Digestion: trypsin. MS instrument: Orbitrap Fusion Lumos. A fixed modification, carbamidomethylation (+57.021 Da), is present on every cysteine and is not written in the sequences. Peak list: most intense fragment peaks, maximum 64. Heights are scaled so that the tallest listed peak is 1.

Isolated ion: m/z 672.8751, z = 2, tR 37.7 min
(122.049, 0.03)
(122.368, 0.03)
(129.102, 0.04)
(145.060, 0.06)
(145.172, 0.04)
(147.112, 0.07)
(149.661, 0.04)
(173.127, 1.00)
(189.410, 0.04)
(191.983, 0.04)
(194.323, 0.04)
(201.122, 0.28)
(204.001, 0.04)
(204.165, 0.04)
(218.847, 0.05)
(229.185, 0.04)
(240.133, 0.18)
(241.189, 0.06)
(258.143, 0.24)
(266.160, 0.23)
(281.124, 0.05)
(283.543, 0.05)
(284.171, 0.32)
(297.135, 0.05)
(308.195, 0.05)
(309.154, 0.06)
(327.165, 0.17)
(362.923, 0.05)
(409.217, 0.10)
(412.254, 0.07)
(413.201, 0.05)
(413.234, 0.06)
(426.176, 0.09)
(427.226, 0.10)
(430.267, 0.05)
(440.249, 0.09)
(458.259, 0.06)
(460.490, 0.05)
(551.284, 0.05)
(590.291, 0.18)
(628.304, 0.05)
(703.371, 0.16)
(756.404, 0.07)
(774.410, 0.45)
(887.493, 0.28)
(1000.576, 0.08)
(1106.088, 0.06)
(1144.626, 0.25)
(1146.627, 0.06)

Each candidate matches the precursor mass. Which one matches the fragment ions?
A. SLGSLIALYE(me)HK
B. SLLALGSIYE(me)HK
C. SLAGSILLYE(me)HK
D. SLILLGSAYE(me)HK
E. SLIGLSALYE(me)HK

Option A, SLGSLIALYE(me)HK. Number of matched b and y ions: 12 for A, 7 for B, 7 for C, 6 for D and 8 for E.

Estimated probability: 90%
Peak assignments:
y1 +K 147.112
y2 +H 284.171
y3 +E(me) 427.226
y4 +Y 590.291
y5 +L 703.371
y6 +A 774.410
y7 +I 887.493
y8 +L 1000.576
y10 +GS 1144.626
b2 +SL 201.122
b3 +G 258.143
b5 +SL 458.259
y1-H2O 129.102
y2-H2O 266.160
y3-H2O 409.217
y6-H2O 756.404
b3-H2O 240.133
b4-H2O 327.165
b5-H2O 440.249
a2 173.127
int(GS) 145.060
int(E(me)H) 281.124